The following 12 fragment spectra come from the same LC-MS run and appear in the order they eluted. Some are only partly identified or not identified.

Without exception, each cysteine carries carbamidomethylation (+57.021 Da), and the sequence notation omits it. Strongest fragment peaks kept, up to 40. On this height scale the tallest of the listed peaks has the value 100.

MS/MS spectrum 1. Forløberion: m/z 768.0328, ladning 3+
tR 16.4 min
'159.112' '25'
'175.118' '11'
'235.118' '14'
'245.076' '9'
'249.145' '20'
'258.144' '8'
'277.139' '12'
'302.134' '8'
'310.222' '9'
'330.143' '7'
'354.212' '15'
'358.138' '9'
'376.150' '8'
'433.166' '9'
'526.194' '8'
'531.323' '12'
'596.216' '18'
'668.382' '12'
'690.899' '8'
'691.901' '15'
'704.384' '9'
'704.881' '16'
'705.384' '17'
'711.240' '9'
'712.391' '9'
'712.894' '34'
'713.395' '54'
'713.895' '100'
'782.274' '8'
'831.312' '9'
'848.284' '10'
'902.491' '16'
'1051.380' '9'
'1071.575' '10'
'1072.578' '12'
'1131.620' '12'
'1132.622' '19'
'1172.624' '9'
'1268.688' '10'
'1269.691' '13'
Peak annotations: 175.118 y1 +R, 531.323 y5, 668.382 y6 +H, 902.491 y8 +PH, 1172.624 y11 +AQA, 302.134 b3 +SVD, 1268.688 y12-NH3, 159.112 a2, 1269.691 y12-NH3 M+1
Peptide matches:
* SVDEAESCHLAQAPHHAVVSR picked at isotope +2 [90%]
Calculated mass: 2299.0764 Da
Neutral mass: 2301.077 Da (M+2 peak)

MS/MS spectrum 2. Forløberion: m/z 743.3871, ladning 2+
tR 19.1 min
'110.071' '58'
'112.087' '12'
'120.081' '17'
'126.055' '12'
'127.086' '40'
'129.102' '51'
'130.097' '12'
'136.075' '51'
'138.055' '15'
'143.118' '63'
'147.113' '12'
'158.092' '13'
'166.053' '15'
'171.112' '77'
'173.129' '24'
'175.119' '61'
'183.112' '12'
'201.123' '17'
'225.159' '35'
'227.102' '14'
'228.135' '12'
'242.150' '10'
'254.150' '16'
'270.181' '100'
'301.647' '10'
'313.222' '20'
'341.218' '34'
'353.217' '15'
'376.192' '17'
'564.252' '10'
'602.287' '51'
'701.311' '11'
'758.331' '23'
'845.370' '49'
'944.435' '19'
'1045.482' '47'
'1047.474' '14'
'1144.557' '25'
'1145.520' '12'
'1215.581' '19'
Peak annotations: 175.119 y1 +R, 564.252 y4 +TCQ, 701.311 y5 +H, 758.331 y6 +G, 845.370 y7 +S, 944.435 y8 +V, 1045.482 y9 +T, 1144.557 y10 +V, 1215.581 y11 +A, 171.112 b2 +GL, 270.181 b3 +V, 341.218 b4 +A, 158.092 y1-NH3, 143.118 a2, 313.222 a4, 173.129 int VT-CO, 183.112 int VT-H2O, 201.123 int VT, 110.071 imm H, 112.087 imm R-NH3
Peptide matches:
* GLVAVTVSGHTCQR picked at isotope +1 [99%]
Calculated mass: 1483.7565 Da
Neutral mass: 1484.760 Da (M+1 peak)

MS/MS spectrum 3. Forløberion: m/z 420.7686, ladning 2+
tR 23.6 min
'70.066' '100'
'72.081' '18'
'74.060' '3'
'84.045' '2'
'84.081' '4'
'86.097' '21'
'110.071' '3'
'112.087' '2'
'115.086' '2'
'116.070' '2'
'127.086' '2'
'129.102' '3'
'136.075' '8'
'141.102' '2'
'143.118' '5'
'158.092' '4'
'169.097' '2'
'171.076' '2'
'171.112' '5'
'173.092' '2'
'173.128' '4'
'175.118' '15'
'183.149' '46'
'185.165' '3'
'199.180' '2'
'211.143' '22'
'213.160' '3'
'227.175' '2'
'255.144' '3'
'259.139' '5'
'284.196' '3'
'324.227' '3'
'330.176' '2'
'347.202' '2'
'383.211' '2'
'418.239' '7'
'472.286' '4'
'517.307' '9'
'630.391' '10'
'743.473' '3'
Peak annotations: 175.118 y1 +R, 347.202 y3 +AT, 418.239 y4 +A, 517.307 y5 +V, 630.391 y6 +L, 743.473 y7 +L, 211.143 b2 +PL, 324.227 b3 +L, 158.092 y1-NH3, 259.139 y2-NH3, 330.176 y3-NH3, 183.149 a2, 143.118 int VA-CO, 171.112 int VA, 173.092 int AT, 185.165 int LV-CO, 199.180 int LL-CO, 213.160 int LV, 227.175 int LL, 284.196 int LVA, 70.066 imm P, 72.081 imm V, 74.060 imm T, 86.097 imm L/I, 112.087 imm R-NH3
Peptide matches:
* PLLVAATR [99%]
Calculated mass: 839.5229 Da
Precursor mass error: -0.3 ppm
Neutral mass: 839.523 Da

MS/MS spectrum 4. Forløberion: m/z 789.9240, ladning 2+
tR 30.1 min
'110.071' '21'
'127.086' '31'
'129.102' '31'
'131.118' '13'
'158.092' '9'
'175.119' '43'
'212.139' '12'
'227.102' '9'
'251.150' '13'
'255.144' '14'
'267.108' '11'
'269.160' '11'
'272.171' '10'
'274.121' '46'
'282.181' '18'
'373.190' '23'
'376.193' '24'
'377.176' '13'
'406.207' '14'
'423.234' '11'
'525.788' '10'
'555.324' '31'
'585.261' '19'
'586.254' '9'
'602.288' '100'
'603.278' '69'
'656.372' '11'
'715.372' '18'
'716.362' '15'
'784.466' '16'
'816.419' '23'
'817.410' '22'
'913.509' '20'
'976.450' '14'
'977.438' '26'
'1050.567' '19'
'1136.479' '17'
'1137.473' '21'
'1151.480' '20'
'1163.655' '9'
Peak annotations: none made
Peptide matches: unassigned
Neutral mass: 1577.833 Da

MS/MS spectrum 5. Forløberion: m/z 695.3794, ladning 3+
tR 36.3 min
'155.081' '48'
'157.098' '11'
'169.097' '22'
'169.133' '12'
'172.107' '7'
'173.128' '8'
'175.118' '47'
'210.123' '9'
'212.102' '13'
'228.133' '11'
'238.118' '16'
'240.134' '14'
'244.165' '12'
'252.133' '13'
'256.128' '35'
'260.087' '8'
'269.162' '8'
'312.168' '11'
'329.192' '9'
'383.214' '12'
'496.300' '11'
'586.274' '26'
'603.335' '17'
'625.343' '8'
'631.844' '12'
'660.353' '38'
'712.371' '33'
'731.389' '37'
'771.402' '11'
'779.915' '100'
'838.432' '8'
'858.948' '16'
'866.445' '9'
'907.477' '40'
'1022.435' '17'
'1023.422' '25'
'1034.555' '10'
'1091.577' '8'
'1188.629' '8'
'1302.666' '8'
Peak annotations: 175.118 y1 +R, 329.192 y3 +PG, 586.274 y5 +PC, 603.335 y11 2+, 631.844 y12 2+ +G, 660.353 y13 2+ +G, 731.389 y15 2+ +AA, 779.915 y16 2+ +P, 858.948 y18 2+ +GT, 907.477 y19 2+ +P, 157.098 b2 +GV, 312.168 y3-NH3, 838.432 y7-NH3, 1034.555 y9-NH3, 1091.577 y10-NH3, 1188.629 y11-NH3, 1302.666 y13-NH3, 771.402 y16-NH3 2+, 155.081 int PG, 169.097 int PA, 212.102 int GGP, 238.118 int PGT-H2O, 240.134 int PAA, 252.133 int PGP, 256.128 int PGT
Peptide matches:
* GVLPGTPAAGGPGPVIRPCPGR picked at isotope +1 [99%]
Calculated mass: 2082.1157 Da
Neutral mass: 2083.116 Da (M+1 peak)

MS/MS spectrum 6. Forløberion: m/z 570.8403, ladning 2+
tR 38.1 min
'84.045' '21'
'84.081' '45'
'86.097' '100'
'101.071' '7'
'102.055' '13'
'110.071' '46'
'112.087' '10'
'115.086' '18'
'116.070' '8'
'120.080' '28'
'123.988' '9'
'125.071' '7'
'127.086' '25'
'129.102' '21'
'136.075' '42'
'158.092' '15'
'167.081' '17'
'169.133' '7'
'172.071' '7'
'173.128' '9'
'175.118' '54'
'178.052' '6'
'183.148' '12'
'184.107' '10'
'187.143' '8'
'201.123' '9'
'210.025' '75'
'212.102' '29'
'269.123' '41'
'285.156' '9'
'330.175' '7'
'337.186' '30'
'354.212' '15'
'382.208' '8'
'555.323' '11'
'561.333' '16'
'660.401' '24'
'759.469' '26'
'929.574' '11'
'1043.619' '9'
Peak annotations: 175.118 y1 +R, 561.333 y5, 660.401 y6 +V, 759.469 y7 +V, 929.574 y9 +GL, 1043.619 y10 +N, 212.102 b2 +PN, 269.123 b3 +G, 382.208 b4 +L, 158.092 y1-NH3, 330.175 y3-NH3, 184.107 a2, 354.212 a4, 172.071 int NG, 173.128 int VT-CO, 201.123 int VT, 285.156 int NGL, 86.097 imm L/I, 112.087 imm R-NH3
Peptide matches:
* PNGLVVTITAR [99%]
Calculated mass: 1139.6663 Da
Precursor mass error: -0.2 ppm
Neutral mass: 1139.666 Da

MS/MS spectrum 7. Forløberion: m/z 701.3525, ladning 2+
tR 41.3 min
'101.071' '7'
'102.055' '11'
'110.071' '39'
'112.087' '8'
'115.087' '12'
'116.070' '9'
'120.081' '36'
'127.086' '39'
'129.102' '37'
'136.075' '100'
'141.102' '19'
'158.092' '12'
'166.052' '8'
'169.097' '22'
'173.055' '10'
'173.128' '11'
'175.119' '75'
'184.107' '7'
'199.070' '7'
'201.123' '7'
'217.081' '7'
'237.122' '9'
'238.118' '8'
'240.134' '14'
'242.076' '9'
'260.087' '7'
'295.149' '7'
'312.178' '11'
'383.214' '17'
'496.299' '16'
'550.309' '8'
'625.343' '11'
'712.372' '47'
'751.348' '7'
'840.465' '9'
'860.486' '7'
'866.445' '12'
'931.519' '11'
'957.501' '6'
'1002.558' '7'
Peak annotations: none made
Peptide matches: no confident match
Neutral mass: 1400.690 Da

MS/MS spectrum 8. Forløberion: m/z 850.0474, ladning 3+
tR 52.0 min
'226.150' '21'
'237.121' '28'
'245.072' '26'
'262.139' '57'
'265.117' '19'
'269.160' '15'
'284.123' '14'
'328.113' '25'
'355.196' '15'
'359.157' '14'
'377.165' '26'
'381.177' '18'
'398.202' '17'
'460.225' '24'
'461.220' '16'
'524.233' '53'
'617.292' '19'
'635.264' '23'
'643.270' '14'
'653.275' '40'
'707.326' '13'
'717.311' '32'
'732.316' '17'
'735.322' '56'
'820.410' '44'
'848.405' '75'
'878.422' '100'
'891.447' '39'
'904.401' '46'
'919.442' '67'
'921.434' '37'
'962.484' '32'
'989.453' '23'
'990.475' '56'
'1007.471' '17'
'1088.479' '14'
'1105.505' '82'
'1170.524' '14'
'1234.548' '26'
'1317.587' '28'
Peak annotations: 262.139 y2 +DK, 377.165 y3 +D, 524.233 y4 +F, 653.275 y5 +E, 921.434 y7 +PK(+43.01), 461.220 y7 2+, 735.322 b6, 848.405 b7 +L, 919.442 b8 +A, 460.225 b8 2+, 990.475 b9 +A, 1105.505 b10 +D, 1234.548 b11 +E, 359.157 y3-H2O, 635.264 y5-H2O, 904.401 y7-NH3, 717.311 b6-H2O, 1088.479 b10-NH3, 1317.587 b12-H2O, 707.326 a6, 820.410 a7, 891.447 a8, 962.484 a9, 237.121 int TY-CO, 265.117 int TY, 269.160 int PK(+43.01), 398.202 int EPK(+43.01)
Peptide matches:
* RPCFSSLAADETYEPK(+43.01)EFDDK [85%]
Calculated mass: 2547.1224 Da
Precursor mass error: -0.8 ppm
Neutral mass: 2547.120 Da

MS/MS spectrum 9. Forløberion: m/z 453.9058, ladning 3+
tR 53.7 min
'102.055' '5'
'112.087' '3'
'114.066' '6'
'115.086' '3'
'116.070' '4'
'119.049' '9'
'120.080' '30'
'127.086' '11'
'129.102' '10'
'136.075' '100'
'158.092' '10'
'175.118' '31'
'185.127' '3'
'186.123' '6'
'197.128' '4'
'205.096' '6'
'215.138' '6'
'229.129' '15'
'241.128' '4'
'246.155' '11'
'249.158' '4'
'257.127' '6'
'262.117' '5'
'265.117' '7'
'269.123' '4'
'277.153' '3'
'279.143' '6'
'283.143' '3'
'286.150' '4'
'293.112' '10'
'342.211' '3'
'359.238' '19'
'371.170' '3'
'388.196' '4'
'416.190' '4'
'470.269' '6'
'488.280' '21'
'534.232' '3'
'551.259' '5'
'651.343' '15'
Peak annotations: none made
Peptide matches: no peptide assigned
Neutral mass: 1358.696 Da

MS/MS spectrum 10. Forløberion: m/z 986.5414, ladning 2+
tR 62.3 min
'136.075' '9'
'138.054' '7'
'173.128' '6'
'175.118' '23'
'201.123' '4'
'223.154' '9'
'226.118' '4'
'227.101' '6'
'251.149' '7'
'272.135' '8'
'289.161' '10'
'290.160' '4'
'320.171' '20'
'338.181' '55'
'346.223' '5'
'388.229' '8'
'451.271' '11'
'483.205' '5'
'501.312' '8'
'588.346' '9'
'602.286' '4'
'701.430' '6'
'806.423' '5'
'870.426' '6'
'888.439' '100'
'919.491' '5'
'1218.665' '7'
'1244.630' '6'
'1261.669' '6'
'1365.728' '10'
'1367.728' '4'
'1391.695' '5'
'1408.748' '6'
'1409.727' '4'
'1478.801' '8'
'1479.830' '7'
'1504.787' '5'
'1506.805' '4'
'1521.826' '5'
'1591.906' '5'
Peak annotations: 175.118 y1 +R, 806.423 y7, 919.491 y8 +L, 1261.669 y11 +GNK(+43.01), 1408.748 y12 +F, 1521.826 y13 +L, 201.123 b2 +SL, 338.181 b3 +H, 451.271 b4 +I, 1244.630 y11-NH3, 1391.695 y12-NH3, 1504.787 y13-NH3, 320.171 b3-H2O, 1409.727 b12-H2O, 173.128 a2
Peptide matches:
* SLHILFGNK(+43.01)LCTVASLR [70%]
Neutral mass: 1971.068 Da

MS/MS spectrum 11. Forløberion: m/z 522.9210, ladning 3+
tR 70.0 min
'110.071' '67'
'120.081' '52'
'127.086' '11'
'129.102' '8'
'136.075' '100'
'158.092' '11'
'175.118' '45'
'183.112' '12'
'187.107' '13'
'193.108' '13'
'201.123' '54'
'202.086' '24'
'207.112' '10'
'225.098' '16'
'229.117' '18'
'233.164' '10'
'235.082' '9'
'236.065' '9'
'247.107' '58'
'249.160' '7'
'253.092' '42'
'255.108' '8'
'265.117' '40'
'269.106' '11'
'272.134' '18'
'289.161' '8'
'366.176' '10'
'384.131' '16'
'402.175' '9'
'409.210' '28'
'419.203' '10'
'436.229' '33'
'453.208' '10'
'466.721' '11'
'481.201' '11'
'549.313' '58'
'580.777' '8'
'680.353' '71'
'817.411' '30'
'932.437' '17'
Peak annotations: 175.118 y1 +R, 289.161 y2 +N, 436.229 y3 +F, 549.313 y4 +I, 680.353 y5 +M, 817.411 y6 +H, 409.210 y6 2+, 932.437 y7 +D, 466.721 y7 2+, 580.777 y9 2+ +DI, 158.092 y1-NH3, 272.134 y2-NH3, 419.203 y3-NH3, 265.117 a2, 201.123 int LD-CO, 225.098 int DH-CO, 229.117 int LD, 253.092 int DH, 269.106 int HM, 366.176 int IDH, 384.131 int DHM, 481.201 int DIDH, 110.071 imm H, 120.081 imm F, 136.075 imm Y
Peptide matches:
* EYLDIDHMIFNR picked at isotope +1 [99%]
Calculated mass: 1564.7344 Da
Neutral mass: 1565.741 Da (M+1 peak)

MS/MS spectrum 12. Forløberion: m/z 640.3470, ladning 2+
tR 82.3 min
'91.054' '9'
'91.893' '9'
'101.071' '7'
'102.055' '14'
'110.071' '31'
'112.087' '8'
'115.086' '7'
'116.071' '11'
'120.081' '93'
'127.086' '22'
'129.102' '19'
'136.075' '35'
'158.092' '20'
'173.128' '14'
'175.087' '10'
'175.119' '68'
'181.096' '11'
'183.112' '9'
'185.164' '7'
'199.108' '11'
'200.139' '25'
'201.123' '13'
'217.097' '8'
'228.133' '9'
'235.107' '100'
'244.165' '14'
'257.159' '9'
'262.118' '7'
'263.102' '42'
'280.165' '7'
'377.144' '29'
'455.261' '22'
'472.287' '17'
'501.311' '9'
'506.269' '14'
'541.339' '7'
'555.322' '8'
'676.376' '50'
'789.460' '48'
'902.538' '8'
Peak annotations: 175.119 y1 +R, 472.287 y4 +PTV, 676.376 y6 +GF, 789.460 y7 +L, 902.538 y8 +I, 263.102 b2 +DF, 377.144 b3 +N, 158.092 y1-NH3, 257.159 y2-NH3, 455.261 y4-NH3, 235.107 a2, 173.128 int TV-CO, 181.096 int PT-H2O, 183.112 int TV-H2O, 199.108 int PT, 200.139 int NI-CO, 201.123 int TV, 228.133 int NI, 262.118 int FN, 112.087 imm R-NH3, 120.081 imm F
Peptide matches:
* DFNILGFPTVR picked at isotope +1 [99%]
Calculated mass: 1277.6768 Da
Neutral mass: 1278.679 Da (M+1 peak)

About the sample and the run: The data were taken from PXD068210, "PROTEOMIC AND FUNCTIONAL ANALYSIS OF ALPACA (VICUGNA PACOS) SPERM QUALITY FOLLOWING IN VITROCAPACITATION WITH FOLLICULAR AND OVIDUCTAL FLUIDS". Taxon: Vicugna pacos. Sample conditions: material: follicular fluid; time: preovulatory (7-9 mm follicles). The proteins had been digested by trypsin. Acquisition: HCD on Q Exactive.